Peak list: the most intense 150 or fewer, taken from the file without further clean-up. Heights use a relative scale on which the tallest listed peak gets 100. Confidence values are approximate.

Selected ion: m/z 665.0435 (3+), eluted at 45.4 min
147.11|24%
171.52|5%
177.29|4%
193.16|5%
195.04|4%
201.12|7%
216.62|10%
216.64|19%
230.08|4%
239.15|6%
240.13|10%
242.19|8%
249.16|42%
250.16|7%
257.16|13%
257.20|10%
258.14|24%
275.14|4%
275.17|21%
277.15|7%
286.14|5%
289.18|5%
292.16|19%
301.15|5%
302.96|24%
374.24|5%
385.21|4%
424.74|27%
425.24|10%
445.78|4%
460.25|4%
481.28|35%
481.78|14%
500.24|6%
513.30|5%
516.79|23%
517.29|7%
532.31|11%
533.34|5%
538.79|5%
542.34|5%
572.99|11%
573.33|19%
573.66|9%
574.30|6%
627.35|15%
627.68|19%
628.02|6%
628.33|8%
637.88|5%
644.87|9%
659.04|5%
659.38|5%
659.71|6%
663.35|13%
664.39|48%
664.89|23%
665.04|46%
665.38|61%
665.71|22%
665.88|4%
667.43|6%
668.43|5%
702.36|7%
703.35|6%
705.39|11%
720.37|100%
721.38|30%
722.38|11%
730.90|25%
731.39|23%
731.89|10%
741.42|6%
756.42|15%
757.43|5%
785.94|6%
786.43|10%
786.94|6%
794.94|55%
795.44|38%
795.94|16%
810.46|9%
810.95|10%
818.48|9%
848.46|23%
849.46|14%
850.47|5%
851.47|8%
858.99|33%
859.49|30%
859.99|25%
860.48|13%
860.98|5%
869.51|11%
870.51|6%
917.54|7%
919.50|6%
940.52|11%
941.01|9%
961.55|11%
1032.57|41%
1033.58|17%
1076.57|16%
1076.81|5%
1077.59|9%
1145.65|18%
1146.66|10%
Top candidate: IYKKGDIVDIKGMGTVQK, near certain
Modifications: none
Elemental formula: C89H153N23O26S
Theoretical neutral mass: 1992.1078 Da
Error: +0.4 ppm
Intensity explained: 79%
Species: Homo sapiens
Fragment annotation: y1 147.11; int. TV 201.12; int. IK 242.19; a2 249.16; a2 iso1 250.16; y2-H2O 257.16; int. KK 257.20; y2-NH3 258.14; y2 275.17; b2 277.15; int. GDI 286.14; int. YK 292.16; y3 374.24; y8(2+) 424.74; y8(2+) iso1 425.24; y9(2+) 481.28; y9(2+) iso1 481.78; b9(2+) 516.79; b9(2+) iso1 517.29; y5 532.31; b4 533.34; y10(2+) 538.79; y16(3+) 572.99; b10(2+) 573.33; y17(3+) 627.35; y17(3+) iso1 627.68; y17(3+) iso2 628.02; y12(2+) 644.87; prec-H2O(3+) 659.04; prec-H2O(3+) iso1 659.38; y6 663.35; prec(3+) 665.04; prec(3+) iso1 665.38; prec(3+) iso2 665.71; y7-H2O 702.36; y7-NH3 703.35; b6 705.39; y7 720.37; y7 iso1 721.38; y7 iso2 722.38; y14(2+) 730.90; y14(2+) iso1 731.39; y14(2+) iso2 731.89; y15-H2O(2+) 785.94; y15-NH3(2+) 786.43; y15-NH3(2+) iso1 786.94; y15(2+) 794.94; y15(2+) iso1 795.44; y15(2+) iso2 795.94; b15(2+) 810.46; b15(2+) iso1 810.95; b7 818.48; y8 848.46; y8 iso1 849.46; y8 iso2 850.47; b16-NH3(2+) 851.47; y16(2+) 858.99; y16(2+) iso1 859.49; y16(2+) iso2 859.99; b8 917.54; y17(2+) 940.52; y17(2+) iso1 941.01; y9 961.55; b9 1032.57; b9 iso1 1033.58; y10 1076.57; b10 1145.65; b10 iso1 1146.66

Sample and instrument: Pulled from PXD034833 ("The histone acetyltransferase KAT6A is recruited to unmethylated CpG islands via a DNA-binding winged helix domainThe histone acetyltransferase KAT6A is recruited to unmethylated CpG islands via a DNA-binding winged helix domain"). The sample originates from Homo sapiens. Affinity purification–mass spectrometry to identify interaction partners of the histone acetyltransferase KAT6A. FLAG-HA-tagged wild-type KAT6A, a winged helix WH1 KQ-AA DNA-binding mutant and a FLAG-HA-GFP control were stably expressed in HEK293 cells and immunoprecipitated, in biological triplicates. The sample: strain: HEK293; material: cells; extract: FLAG immunoprecipitation. The proteins underwent trypsin digestion. Instrument: Q Exactive HF (fragmentation by HCD).